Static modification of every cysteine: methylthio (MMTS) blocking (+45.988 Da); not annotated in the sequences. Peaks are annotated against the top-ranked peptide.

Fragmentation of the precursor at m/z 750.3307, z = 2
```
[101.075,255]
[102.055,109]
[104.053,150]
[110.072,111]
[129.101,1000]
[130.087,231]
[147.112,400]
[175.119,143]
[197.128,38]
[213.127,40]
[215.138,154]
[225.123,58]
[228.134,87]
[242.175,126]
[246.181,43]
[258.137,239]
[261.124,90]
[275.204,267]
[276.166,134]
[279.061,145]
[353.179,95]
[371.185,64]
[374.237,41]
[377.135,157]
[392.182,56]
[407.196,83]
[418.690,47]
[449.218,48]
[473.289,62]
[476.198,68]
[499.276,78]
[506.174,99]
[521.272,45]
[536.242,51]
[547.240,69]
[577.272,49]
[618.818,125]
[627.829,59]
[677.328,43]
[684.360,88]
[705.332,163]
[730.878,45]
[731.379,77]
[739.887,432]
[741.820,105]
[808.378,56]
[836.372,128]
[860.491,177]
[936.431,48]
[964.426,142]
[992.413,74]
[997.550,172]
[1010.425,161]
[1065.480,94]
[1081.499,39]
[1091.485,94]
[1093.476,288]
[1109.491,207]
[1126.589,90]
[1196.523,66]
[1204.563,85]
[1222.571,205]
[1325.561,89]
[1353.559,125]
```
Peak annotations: imm E = 102.06; imm M = 104.05; y1-H2O = 129.10; y1-NH3 = 130.09; y1 = 147.11; y3 = 407.20; b6^2+ = 418.69; b3 = 449.22; y4 = 536.24; b8^2+ = 547.24; b4 = 577.27; b5 = 705.33; precursor-NH3^2+ = 741.82; a6 = 808.38; b6 = 836.37; a7 = 936.43; b7 = 964.43; a8 = 1065.48; b8 = 1093.48; y10-H2O = 1325.56; b10 = 1353.56
Peptide call: RYEQQMQEMEK, probability 0.90
Mods: none; Formula: C61H98N18O22S2; Bond coverage: 7 of 10; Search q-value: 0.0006; Stretches of unproven order: R1-E3, M9-E10

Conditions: organism=Gallus gallus. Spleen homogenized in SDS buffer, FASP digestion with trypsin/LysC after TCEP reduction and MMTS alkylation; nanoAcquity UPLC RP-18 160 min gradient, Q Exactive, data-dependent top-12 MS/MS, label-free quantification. The sample: strain: specific-pathogen-free White Leghorn; material: spleen; time: 4 days post-infection. Proteins were cut into peptides with trypsin. MS/MS acquired on Q Exactive.